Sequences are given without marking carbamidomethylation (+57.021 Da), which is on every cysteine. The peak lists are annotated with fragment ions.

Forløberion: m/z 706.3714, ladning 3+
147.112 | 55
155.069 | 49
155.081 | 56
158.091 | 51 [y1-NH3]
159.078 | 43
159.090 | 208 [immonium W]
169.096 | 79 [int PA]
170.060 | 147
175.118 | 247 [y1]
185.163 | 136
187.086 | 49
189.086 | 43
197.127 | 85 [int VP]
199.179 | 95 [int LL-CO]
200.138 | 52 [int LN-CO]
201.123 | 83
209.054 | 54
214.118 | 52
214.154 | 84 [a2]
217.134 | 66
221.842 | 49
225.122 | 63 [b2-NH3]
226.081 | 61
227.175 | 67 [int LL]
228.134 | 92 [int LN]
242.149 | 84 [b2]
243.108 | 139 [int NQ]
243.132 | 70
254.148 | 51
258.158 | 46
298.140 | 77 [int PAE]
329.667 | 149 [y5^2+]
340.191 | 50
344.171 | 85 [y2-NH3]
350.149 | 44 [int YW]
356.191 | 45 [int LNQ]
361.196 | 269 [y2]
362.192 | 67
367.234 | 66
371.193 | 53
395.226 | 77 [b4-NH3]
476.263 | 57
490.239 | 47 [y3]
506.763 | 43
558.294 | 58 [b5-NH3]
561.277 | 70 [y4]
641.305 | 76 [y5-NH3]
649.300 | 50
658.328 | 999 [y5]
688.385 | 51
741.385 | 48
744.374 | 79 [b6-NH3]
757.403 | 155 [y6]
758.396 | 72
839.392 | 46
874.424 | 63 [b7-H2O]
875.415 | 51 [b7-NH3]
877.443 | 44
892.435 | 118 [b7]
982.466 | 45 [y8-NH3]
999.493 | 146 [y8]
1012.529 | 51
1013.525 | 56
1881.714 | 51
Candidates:
1. QLGLYWMLLNQVPAEWR 99%
Elemental formula: C100H149N25O24S
Theoretical neutral mass: 2116.0928 Da
Precursor mass error: -0.2 ppm
Bond coverage: 9 of 16
Protein: Response regulator receiver protein (NITMOv2_2679, A0A0K2GDQ9)
Position in protein: 132-148

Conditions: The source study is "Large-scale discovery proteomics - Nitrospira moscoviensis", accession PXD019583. The biological source of the sample is Nitrospira moscoviensis. Sample details: run type: fraction series; strain: M-1; genome: NZ_CP011801.1; material: cells; medium: NOB mineral salts medium with nitrite; setting: membrane bioreactor, steady state; extract: soluble protein fraction, high pH reversed-phase fractionated; fraction: high pH fraction 8. Cleavage enzyme: trypsin. The mass spectrometer was Q Exactive.